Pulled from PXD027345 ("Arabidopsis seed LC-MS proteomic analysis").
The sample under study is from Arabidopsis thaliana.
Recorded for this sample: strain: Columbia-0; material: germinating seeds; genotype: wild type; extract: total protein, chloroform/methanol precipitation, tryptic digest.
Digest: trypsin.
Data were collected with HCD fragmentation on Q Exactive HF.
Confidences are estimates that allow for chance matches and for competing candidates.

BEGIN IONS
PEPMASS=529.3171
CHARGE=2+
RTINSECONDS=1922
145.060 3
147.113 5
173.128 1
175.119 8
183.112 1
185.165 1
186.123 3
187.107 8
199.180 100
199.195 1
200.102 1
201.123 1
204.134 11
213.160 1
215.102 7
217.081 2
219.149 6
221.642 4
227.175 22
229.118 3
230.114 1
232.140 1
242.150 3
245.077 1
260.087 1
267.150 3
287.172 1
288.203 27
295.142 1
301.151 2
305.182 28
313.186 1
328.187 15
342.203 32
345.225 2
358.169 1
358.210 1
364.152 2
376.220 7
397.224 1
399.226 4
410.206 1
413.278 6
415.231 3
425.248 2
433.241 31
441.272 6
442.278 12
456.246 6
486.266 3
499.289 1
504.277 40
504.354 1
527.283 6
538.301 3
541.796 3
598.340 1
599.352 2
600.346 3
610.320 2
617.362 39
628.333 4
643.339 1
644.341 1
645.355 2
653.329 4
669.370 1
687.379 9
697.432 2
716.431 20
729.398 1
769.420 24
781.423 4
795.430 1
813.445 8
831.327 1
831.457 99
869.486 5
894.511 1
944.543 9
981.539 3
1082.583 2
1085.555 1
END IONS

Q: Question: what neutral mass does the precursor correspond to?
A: 1056.620 Da, calculated as (m/z − 1.00728) × 2.

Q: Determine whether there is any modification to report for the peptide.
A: None to report.

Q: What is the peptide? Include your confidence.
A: LIDVLAGATGK - 99%

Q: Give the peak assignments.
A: 199.180 (a(2)), 831.457 (y(9)), 504.277 (y(6)), 617.362 (y(7)), 342.203 (b(3)), 433.241 (y(5)), 305.182 (y(3)), 227.175 (b(2)), 716.431 (y(8)), 328.187 (IDV internal), 204.134 (y(2)), 944.543 (y(10)), 187.107 (y(2)-NH3), 813.445 (y(9)-H2O), 376.220 (y(4)), 215.102 (DV internal), 441.272 (b(4)), 413.278 (a(4)), 147.113 (y(1)), 399.226 (DVLA internal), 486.266 (y(6)-H2O), 229.118 (ID internal), 415.231 (y(5)-H2O), 186.123 (y(2)-H2O), 242.150 (LAG internal), 599.352 (y(7)-H2O), 301.151 (AGAT internal), 313.186 (LAGA internal), 358.210 (y(4)-H2O), 213.160 (VL internal), 287.172 (y(3)-H2O), 185.165 (VL-CO internal), 230.114 (GAT internal), 200.102 (AGA internal), 201.123 (ID-CO internal)
Probably mixed in: SGDELTSLKDYVTR [z=3] - 145.060 (b(2)), 175.119 (y(1)), 260.087 (b(3)), 538.301 (y(4)), 653.329 (y(5)), 781.423 (y(6)), 894.511 (y(7)), 981.539 (y(8)), 1082.583 (y(9))